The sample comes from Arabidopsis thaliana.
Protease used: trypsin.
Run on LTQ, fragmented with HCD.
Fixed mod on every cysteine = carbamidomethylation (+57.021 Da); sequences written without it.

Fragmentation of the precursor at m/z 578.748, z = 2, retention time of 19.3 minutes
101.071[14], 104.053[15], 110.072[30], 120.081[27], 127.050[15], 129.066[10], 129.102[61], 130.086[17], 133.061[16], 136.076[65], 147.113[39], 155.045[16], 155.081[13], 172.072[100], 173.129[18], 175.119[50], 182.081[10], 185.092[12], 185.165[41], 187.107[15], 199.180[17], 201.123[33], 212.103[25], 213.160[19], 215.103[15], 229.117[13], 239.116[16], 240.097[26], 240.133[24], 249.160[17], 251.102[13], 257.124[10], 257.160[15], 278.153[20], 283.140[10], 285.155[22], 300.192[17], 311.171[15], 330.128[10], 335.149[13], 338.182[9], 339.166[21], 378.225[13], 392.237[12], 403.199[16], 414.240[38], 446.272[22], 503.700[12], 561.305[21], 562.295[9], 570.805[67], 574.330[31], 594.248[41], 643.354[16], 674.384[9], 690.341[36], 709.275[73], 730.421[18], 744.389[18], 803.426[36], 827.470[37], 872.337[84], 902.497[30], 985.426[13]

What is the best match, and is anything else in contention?
GNIYDCVCR
Confidence: 0.99

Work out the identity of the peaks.
136.076,Y immonium
155.045,b2-NH3
172.072,b2
175.119,y1
257.160,a3
285.155,b3
335.149,y2
594.248,y4
709.275,y5
872.337,y6
985.426,y7

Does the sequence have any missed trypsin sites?
No, none.